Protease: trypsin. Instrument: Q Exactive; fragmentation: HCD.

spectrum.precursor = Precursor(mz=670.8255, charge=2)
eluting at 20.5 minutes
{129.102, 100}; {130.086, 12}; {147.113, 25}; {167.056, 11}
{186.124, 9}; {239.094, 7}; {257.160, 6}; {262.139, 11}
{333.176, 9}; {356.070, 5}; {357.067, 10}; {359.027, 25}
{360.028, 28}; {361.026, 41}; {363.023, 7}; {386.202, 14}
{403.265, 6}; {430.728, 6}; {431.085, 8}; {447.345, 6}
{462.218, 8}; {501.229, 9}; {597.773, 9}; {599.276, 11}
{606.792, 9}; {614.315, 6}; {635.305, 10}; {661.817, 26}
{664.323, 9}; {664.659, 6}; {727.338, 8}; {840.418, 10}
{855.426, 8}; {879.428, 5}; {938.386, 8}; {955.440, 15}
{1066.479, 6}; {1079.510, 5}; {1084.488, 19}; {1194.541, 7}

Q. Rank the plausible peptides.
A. AGKEDIQHEADK
Match probability: 0.99

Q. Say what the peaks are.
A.
129.102 → y(1)-H2O
130.086 → y(1)-NH3
147.113 → y(1)
186.124 → int. GK
257.160 → b(3)
262.139 → y(2)
333.176 → y(3)
386.202 → b(4)
462.218 → y(4)
501.229 → b(5)
597.773 → b(11)++
599.276 → y(5)
606.792 → y(10)++
614.315 → b(6)
635.305 → y(11)++
661.817 → prec-H2O++
727.338 → y(6)
840.418 → y(7)
879.428 → b(8)
955.440 → y(8)
1066.479 → y(9)-H2O
1079.510 → b(10)
1084.488 → y(9)
1194.541 → b(11)